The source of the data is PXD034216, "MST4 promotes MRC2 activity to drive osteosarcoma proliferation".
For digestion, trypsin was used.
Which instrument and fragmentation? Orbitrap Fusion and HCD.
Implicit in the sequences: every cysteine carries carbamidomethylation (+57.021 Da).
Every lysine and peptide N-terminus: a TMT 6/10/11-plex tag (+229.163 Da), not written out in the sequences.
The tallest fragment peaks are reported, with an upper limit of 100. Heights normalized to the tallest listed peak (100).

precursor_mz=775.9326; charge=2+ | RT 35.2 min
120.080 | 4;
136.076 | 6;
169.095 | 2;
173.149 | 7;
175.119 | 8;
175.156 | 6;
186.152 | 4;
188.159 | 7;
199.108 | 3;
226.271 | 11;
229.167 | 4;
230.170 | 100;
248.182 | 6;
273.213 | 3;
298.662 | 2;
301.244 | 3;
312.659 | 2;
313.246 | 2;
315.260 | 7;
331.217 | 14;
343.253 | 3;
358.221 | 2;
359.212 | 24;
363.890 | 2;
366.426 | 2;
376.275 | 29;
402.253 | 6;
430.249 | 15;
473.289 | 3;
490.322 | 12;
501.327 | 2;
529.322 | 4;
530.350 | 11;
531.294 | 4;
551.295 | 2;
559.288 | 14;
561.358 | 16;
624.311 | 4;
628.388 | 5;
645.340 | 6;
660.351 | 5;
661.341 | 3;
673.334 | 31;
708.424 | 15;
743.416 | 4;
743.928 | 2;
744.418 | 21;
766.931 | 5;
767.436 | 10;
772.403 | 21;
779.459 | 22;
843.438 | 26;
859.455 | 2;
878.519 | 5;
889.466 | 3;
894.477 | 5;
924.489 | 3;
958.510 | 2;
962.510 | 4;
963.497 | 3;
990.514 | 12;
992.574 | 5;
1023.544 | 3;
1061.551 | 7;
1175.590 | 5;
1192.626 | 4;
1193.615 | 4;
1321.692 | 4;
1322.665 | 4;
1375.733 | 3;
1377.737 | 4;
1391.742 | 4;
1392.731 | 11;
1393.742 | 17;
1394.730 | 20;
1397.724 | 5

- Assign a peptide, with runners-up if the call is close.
  EAENVAFANK
Estimated confidence: 0.99

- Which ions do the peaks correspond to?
  120.080 is Imm-F | 230.170 is intact tag | 331.217 is a1 | 359.212 is b1 | 376.275 is y1 | 402.253 is a2 | 430.249 is b2 | 473.289 is y2-NH3 | 490.322 is y2 | 531.294 is a3 | 559.288 is b3 | 561.358 is y3 | 645.340 is a4 | 673.334 is b4 | 708.424 is y4 | 766.931 is parent-H2O 2+ | 772.403 is b5 | 779.459 is y5 | 843.438 is b6 | 878.519 is y6 | 962.510 is a7 | 990.514 is b7 | 992.574 is y7 | 1061.551 is b8 | 1175.590 is b9

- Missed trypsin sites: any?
  Missed cleavages: none.

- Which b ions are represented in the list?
  b1, b2, b3, b4, b5, b6, b7, b8 and b9.